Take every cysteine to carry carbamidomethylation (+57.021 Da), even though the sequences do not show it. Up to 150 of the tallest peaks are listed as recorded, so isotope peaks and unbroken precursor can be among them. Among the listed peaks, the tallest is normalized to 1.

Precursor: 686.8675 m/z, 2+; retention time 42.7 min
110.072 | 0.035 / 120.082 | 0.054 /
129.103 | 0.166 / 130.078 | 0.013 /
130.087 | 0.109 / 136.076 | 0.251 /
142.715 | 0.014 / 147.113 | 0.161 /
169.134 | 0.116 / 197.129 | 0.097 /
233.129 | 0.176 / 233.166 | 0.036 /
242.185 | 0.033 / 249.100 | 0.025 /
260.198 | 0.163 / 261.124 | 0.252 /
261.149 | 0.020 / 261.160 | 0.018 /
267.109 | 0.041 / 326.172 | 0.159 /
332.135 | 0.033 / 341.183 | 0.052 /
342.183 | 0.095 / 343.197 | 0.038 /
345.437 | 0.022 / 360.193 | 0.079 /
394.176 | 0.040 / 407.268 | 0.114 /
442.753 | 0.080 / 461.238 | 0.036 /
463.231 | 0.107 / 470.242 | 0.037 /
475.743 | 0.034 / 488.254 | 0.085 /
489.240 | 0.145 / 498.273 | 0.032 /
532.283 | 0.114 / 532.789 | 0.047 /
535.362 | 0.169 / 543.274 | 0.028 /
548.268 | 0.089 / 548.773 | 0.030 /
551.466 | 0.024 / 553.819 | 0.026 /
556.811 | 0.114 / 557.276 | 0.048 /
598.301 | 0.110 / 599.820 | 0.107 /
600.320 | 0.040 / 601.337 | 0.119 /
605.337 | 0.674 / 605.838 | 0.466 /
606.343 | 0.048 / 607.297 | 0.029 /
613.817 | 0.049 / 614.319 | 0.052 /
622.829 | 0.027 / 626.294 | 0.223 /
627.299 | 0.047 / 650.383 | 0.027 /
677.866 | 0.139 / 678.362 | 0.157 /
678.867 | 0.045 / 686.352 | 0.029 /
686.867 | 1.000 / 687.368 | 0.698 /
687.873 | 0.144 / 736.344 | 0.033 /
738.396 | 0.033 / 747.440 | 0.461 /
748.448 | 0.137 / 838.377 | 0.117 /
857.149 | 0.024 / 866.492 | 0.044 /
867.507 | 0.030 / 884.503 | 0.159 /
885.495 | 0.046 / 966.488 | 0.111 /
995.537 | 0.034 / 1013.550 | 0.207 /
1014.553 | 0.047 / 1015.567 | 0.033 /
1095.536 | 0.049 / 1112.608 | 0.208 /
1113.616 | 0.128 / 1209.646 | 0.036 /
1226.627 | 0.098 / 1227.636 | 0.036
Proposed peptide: YPVEHPDKFLK [99%]
Chemical formula: C66H97N15O17; Monoisotopic mass: 1371.7187 Da; Bonds covered: 10 of 10; Neutral mass: 1371.720 Da
Ions assigned: y(1) at 147.113 | y(2) at 260.198 | y(3) at 407.268 | y(4) at 535.362 | y(5) at 650.383 | y(6) at 747.440 | y(7) at 884.503 | y(7) 2+ at 442.753 | y(8) at 1013.550 | y(9) at 1112.608 | y(9) 2+ at 556.811 | y(10) 2+ at 605.337 | b(2) at 261.124 | b(3) at 360.193 | b(4) at 489.240 | b(5) at 626.294 | b(7) at 838.377 | b(9) 2+ at 557.276 | b(10) at 1226.627 | b(10) 2+ at 613.817 | y(1)-H2O at 129.103 | y(1)-NH3 at 130.087 | y(2)-H2O at 242.185 | y(7)-H2O at 866.492 | y(8)-H2O at 995.537 | y(8)-H2O 2+ at 498.273 | b(3)-H2O at 342.183 | b(9)-H2O at 1095.536 | b(9)-H2O 2+ at 548.268 | a(2) at 233.129 | a(4) at 461.238 | a(5) at 598.301 | precursor-H2O 2+ at 677.866 | precursor-NH3 2+ at 678.362 | precursor 2+ at 686.867 | int(PV-CO) at 169.134 | int(PV) at 197.129 | int(FL-CO) at 233.166 | int(EH-H2O) at 249.100 | int(FL) at 261.160 | int(EH) at 267.109 | int(PVE) at 326.172 | int(PDK) at 341.183 | int(PVEH) at 463.231 | int(PDKF) at 488.254 | int(PDKFL) at 601.337 | Imm-H at 110.072 | Imm-F at 120.082 | Imm-Y at 136.076 | b(9)-H2O 2+ M+1 at 548.773 | y(10) 2+ M+1 at 605.838 | y(10) 2+ M+2 at 606.343 | b(10) 2+ M+1 at 614.319 | b(5) M+1 at 627.299 | precursor-NH3 2+ M+1 at 678.867 | precursor 2+ M+1 at 687.368 | precursor 2+ M+2 at 687.873 | y(6) M+1 at 748.448 | y(8) M+1 at 1014.553 | y(9) M+1 at 1113.616 | b(10) M+1 at 1227.636

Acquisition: Species sampled: Homo sapiens. Dissociation method: HCD.